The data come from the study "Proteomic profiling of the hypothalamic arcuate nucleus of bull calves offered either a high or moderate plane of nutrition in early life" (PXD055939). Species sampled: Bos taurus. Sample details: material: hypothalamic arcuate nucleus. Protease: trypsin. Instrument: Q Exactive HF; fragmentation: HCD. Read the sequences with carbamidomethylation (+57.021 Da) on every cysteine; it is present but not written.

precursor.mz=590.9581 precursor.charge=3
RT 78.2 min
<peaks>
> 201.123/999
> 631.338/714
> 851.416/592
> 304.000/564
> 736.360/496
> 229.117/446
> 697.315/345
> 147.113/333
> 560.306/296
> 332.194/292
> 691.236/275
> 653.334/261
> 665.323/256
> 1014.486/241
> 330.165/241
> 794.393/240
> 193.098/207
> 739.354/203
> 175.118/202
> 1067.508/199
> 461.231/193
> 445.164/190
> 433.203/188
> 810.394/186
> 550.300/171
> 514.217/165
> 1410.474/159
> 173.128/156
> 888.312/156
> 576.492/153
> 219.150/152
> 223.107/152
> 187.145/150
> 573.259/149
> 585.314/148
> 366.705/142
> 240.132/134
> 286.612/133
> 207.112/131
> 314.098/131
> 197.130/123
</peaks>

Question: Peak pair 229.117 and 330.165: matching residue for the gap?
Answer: Taking the difference yields 101.048, in agreement with threonine (T), residue mass 101.048.

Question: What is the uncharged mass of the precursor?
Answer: Subtract 1.00728 from the m/z and multiply the result by 3: 1769.852 Da.

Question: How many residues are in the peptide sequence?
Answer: Length: 16 residues.

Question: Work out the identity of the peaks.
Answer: 147.113 is y1 +K, 332.194 is y3 +NA, 461.231 is y4 +E, 560.306 is y5 +V, 631.338 is y6 +A, 794.393 is y7 +Y, 851.416 is y8 +G, 1014.486 is y9 +Y, 229.117 is b2 +DL, 330.165 is b3 +T, 1067.508 is y10-H2O, 739.354 is b7-H2O, 201.123 is a2

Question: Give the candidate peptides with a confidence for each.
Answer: DLTLDQAYGYAVENAK
Confidence in the match: confident

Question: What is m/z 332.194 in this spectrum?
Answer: At m/z 332.194 the ion is y3, which denotes the last 3 residues (NAK), charge 1+.

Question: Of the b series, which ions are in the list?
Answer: b2 and b3.